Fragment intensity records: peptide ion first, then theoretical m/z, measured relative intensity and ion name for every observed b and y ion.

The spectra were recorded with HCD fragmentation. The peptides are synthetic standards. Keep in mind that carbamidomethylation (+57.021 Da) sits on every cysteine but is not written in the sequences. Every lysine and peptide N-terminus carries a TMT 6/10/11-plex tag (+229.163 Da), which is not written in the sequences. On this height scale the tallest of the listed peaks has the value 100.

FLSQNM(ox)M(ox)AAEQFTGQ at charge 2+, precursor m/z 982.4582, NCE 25
{147.0764, 61} [y1]
{204.0979, 56} [y2]
{305.1456, 83} [y3]
{377.2386, 21} [b1]
{452.2140, 77} [y4]
{490.3227, 71} [b2]
{577.3547, 20} [b3]
{580.2725, 39} [y5]
{705.4133, 35} [b4]
{709.3151, 18} [y6]
{780.3522, 11} [y7]
{819.4562, 34} [b5]
{851.3893, 9} [y8]
{966.4916, 48} [b6]
{1113.5270, 48} [b7]
{1184.5641, 93} [b8]
{1255.6012, 100} [b9]
{1384.6438, 93} [b10]
{1512.7024, 50} [b11]
{1659.7709, 18} [b12]

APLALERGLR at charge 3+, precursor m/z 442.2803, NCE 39
{175.1190, 46} [y1]
{251.1664, 23} [y4(2+)]
{288.2030, 3} [y2]
{301.2073, 100} [b1]
{315.6877, 3} [y5(2+)]
{345.2245, 27} [y3]
{372.2298, 5} [y6(2+)]
{398.2601, 11} [b2]
{407.7483, 7} [y7(2+)]
{464.2903, 4} [y8(2+)]
{490.8082, 11} [b7(2+)]
{501.3256, 5} [y4]
{511.3441, 55} [b3]
{512.8167, 81} [y9(2+)]
{519.3189, 10} [b8(2+)]
{575.8609, 9} [b9(2+)]
{582.3813, 58} [b4]
{630.3682, 2} [y5]
{695.4653, 7} [b5]
{743.4523, 2} [y6]
{814.4894, 2} [y7]
{824.5079, 3} [b6]
{927.5734, 1} [y8]
{1024.6262, 1} [y9]

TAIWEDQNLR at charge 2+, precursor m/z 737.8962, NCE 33
{175.1190, 32} [y1]
{288.2030, 7} [y2]
{331.2179, 32} [b1]
{402.2550, 48} [b2]
{515.3391, 56} [b3]
{530.3045, 100} [y4]
{645.3315, 22} [y5]
{701.4184, 23} [b4]
{774.3741, 10} [y6]
{830.4610, 24} [b5]
{945.4879, 55} [b6]
{960.4534, 29} [y7]
{1073.5375, 23} [y8]
{1144.5746, 23} [y9]
{1187.5895, 10} [b8]
{1300.6735, 7} [b9]

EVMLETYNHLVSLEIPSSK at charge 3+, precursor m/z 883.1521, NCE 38
{324.1999, 1} [y4(2+)]
{359.2128, 7} [b1]
{376.2757, 11} [y1]
{458.2812, 6} [b2]
{463.3078, 10} [y2]
{550.3398, 7} [y3]
{589.3217, 12} [b3]
{647.3926, 100} [y4]
{673.8342, 42} [b9(2+)]
{702.4058, 11} [b4]
{730.3763, 16} [b10(2+)]
{760.4766, 15} [y5]
{779.9105, 9} [b11(2+)]
{823.4265, 3} [b12(2+)]
{831.4484, 16} [b5]
{889.5192, 9} [y6]
{932.4960, 14} [b6]
{944.4898, 2} [b14(2+)]
{1002.6033, 4} [y7]
{1089.6353, 10} [y8]
{1095.5593, 7} [b7]
{1188.7037, 6} [y9]
{1209.6023, 24} [b8]
{1301.7878, 1} [y10]

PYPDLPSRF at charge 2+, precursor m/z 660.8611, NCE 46
{166.0863, 3} [y1]
{322.1874, 5} [y2]
{327.2230, 4} [b1]
{409.2194, 2} [y3]
{416.2216, 1} [y7(2+)]
{490.2863, 39} [b2]
{506.2722, 20} [y4]
{587.3391, 7} [b3]
{619.3562, 72} [y5]
{702.3660, 100} [b4]
{734.3832, 1} [y6]
{815.4501, 11} [b5]
{831.4359, 8} [y7]
{994.4993, 2} [y8]

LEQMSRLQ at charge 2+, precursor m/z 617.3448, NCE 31
{147.0764, 28} [y1]
{260.1605, 16} [y2]
{343.2543, 27} [b1]
{416.2616, 3} [y3]
{472.2969, 32} [b2]
{487.7682, 100} [b6(2+)]
{503.2936, 8} [y4]
{544.3102, 31} [b7(2+)]
{600.3555, 41} [b3]
{634.3341, 11} [y5]
{731.3959, 37} [b4]
{762.3927, 38} [y6]
{818.4280, 21} [b5]
{891.4353, 53} [y7]
{1087.6132, 3} [b7]

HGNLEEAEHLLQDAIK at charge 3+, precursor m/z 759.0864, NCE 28
{367.2291, 5} [b1]
{376.2757, 39} [y1]
{455.2350, 5} [b6(2+)]
{489.3598, 16} [y2]
{490.7536, 8} [b7(2+)]
{555.2749, 13} [b8(2+)]
{560.3969, 29} [y3]
{583.8584, 18} [y8(2+)]
{623.8043, 100} [b9(2+)]
{675.4238, 39} [y4]
{680.3464, 97} [b10(2+)]
{683.8983, 5} [y10(2+)]
{736.8884, 68} [b11(2+)]
{748.4196, 5} [y11(2+)]
{780.4202, 5} [b5]
{800.9177, 34} [b12(2+)]
{803.4824, 50} [y5]
{858.4312, 37} [b13(2+)]
{893.9497, 21} [b14(2+)]
{909.4628, 5} [b6]
{916.5665, 53} [y6]
{950.4918, 13} [b15(2+)]
{980.4999, 5} [b7]
{1029.6505, 13} [y7]
{1109.5425, 26} [b8]
{1246.6014, 3} [b9]